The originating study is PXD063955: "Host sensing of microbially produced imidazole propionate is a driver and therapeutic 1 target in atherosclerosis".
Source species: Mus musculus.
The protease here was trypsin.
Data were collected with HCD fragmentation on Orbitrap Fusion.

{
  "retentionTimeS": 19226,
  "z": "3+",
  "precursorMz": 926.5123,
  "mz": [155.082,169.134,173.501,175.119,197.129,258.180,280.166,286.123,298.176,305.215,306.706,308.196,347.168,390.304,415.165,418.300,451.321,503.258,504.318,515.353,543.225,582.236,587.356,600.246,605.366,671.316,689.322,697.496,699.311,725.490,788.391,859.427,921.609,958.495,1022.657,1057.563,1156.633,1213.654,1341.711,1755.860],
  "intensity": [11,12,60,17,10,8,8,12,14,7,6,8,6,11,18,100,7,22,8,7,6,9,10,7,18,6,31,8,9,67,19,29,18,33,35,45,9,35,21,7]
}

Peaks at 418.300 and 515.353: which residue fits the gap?
Taking the difference yields 97.053, in agreement with proline (P), residue mass 97.053.

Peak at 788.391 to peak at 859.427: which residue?
A difference of 71.036 is observed; it matches alanine (A), residue mass 71.037.

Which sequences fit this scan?
- [+304.2071]-LPPLPVTPGMEGAGVVVAVGEGVGDR - 0.99

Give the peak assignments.
y1 +R at 175.119, y3 +GD at 347.168, y5 +GV at 503.258, y7 +GE at 689.322, y8 +V at 788.391, y9 +A at 859.427, y10 +V at 958.495, y11 +V at 1057.563, y12 +V at 1156.633, y13 +G at 1213.654, y15 +GA at 1341.711, y19 at 1755.860, b1 +[+304.2071]-L at 418.300, b2 +P at 515.353, b4 +PL at 725.490, b6 +PV at 921.609, b7 +T at 1022.657, y7-18 at 671.316, a1 at 390.304, a4 at 697.496, int PG at 155.082, int PV-28 at 169.134, int PV at 197.129, int PVT-18 at 280.166, int PGM at 286.123, int PVT at 298.176, int PPL at 308.196, int PGME at 415.165, int PPLPV at 504.318, int PGMEGA at 543.225, int PPLPVT at 605.366, cleaved tag at 305.215

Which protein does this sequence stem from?
Synaptic vesicle membrane protein VAT-1 homolog (Vat1, Q62465), residues 116 to 141.

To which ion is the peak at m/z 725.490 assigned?
m/z 725.490 corresponds to b4, i.e. the first 4 residues (LPPL), charge 1+.

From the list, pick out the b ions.
b1, b2, b4, b6 and b7.